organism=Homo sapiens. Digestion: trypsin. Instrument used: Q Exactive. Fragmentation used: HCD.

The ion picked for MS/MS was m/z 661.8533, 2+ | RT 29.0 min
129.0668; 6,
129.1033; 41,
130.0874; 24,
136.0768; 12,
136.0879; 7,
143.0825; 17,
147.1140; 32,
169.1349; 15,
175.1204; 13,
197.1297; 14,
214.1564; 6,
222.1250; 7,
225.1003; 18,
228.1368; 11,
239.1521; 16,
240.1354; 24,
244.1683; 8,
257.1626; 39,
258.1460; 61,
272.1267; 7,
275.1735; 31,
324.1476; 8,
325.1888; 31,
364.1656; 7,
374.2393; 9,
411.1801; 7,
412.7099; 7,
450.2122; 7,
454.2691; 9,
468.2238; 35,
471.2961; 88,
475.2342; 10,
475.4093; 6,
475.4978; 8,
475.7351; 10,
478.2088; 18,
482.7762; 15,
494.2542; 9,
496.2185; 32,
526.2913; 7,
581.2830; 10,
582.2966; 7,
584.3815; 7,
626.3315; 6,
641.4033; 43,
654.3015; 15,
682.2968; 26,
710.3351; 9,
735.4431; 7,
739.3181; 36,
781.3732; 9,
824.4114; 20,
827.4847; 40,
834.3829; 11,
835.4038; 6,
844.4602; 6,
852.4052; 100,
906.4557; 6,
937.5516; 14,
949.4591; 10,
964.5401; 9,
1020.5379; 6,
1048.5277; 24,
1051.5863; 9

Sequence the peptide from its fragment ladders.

The precursor appears at m/z 661.8533 with charge 2+; its neutral mass is 1321.692 Da.

y series, C-terminal residue first, counted from water plus a proton (19.018):
y1 147.1140: +128.0962 = K
y2 275.1735: +128.0595 = Q
y3 374.2393: +99.0658 = V
y4 471.2961: +97.0568 = P
y5 584.3815: +113.0854 = L/I
y6 641.4033: +57.0218 = G
y7 827.4847: +186.0814 = W
y8 964.5401: +137.0554 = H
Delta (MH+ - last y): 358.16 = an unassigned stretch

Take a proton (1.007) as the start and read the b series from the N-terminus:
b2 143.0825: +142.0752 = perhaps A + A
b3 272.1267: +129.0442 = E
b5 496.2185: +224.0918 = a gap consistent with H + S
b6 682.2968: +186.0783 = W
b7 739.3181: +57.0213 = G
b8 852.4052: +113.0871 = L/I
b9 949.4591: +97.0539 = P
b10 1048.5277: +99.0686 = V
The last b ion falls 256.16 short of MH+ minus water, which corresponds to a gap consistent with K + Q

Across the two ladders, b 272.1267 to the complement of y 964.5401: 87.04 = S

Putting the steps together: <gap 142.0752>ESHWGLPVQK. This is not a full sequence. Read L as L or I.

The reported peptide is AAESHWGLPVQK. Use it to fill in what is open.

AA accounts for the 142.0752 gap (calc. 142.074).
Its calculated mass is 1321.678 Da, and the precursor gives 1321.692.

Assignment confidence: almost certain
Peak annotations:
y1-H2O	129.1033
y1-NH3	130.0874
b2	143.0825
y1	147.1140
internal-PV-CO	169.1349
internal-PV	197.1297
internal-SH	225.1003
internal-VQ	228.1368
y2-H2O	257.1626
y2-NH3	258.1460
b3	272.1267
y2	275.1735
internal-HW	324.1476
internal-PVQ	325.1888
y3	374.2393
internal-SHW	411.1801
y4-NH3	454.2691
a5	468.2238
y4	471.2961
b9++	475.2342
b9++ 13C	475.7351
b5-H2O	478.2088
y8++	482.7762
internal-HWGL	494.2542
b5	496.2185
y9++	526.2913
y10-NH3++	582.2966
y5	584.3815
y11++	626.3315
y6	641.4033
a6	654.3015
b6	682.2968
b7	739.3181
a8	824.4114
y7	827.4847
b8	852.4052
b9	949.4591
y8	964.5401
a10	1020.5379
b10	1048.5277